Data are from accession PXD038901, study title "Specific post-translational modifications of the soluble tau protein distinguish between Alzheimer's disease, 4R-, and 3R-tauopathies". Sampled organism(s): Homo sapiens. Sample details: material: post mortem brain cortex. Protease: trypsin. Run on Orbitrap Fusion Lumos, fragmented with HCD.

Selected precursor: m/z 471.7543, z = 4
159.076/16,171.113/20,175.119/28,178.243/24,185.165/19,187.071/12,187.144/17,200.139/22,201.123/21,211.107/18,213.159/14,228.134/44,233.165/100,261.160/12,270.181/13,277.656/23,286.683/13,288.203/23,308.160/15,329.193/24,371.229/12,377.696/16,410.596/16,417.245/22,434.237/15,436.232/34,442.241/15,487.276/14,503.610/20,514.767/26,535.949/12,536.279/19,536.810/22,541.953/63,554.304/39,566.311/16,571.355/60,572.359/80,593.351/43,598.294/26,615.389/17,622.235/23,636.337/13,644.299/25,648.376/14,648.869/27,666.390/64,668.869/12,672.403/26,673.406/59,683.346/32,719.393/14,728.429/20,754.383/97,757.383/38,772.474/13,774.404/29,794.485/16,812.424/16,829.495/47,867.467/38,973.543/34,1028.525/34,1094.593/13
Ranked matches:
  FIDATNKNIIAEHEIR, near certain
Modified residues: none; Formula: C83H134N24O26; Theoretical neutral mass: 1882.9901 Da; Intensity explained: 34%; Bond coverage: 12 of 15; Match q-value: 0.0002; From protein: Ankyrin repeat and sterile alpha motif domain-containing protein 1B (ANKS1B, Q7Z6G8); Protein positions: 1116-1131; Organism: Homo sapiens; Order taken from the database: F1-I2, N6-K7, N8-I9
Peaks accounted for:
159.076/16 (n/a),171.113/20 (n/a),175.119/28 (y(1)),178.243/24 (n/a),185.165/19 (n/a),187.071/12 (n/a),187.144/17 (n/a),200.139/22 (n/a),201.123/21 (n/a),211.107/18 (n/a),213.159/14 (n/a),228.134/44 (n/a),233.165/100 (a(2)),261.160/12 (b(2)),270.181/13 (n/a),277.656/23 (y(4) 2+),286.683/13 (n/a),288.203/23 (y(2)),308.160/15 (n/a),329.193/24 (n/a),371.229/12 (n/a),377.696/16 (y(6) 2+),410.596/16 (n/a),417.245/22 (y(3)),434.237/15 (y(7) 2+),436.232/34 (n/a),442.241/15 (n/a),487.276/14 (n/a),503.610/20 (y(13) 3+),514.767/26 (n/a),535.949/12 (n/a),536.279/19 (n/a),536.810/22 (n/a),541.953/63 (y(14) 3+),554.304/39 (y(4)),566.311/16 (n/a),571.355/60 (n/a),572.359/80 (n/a),593.351/43 (n/a),598.294/26 (n/a),615.389/17 (n/a),622.235/23 (n/a),636.337/13 (n/a),644.299/25 (b(6)-H2O),648.376/14 (n/a),648.869/27 (n/a),666.390/64 (n/a),668.869/12 (y(11) 2+),672.403/26 (n/a),673.406/59 (n/a),683.346/32 (y(5)),719.393/14 (y(12) 2+),728.429/20 (n/a),754.383/97 (y(6)),757.383/38 (n/a),772.474/13 (n/a),774.404/29 (n/a),794.485/16 (n/a),812.424/16 (y(14) 2+),829.495/47 (n/a),867.467/38 (y(7)),973.543/34 (n/a),1028.525/34 (n/a),1094.593/13 (y(9))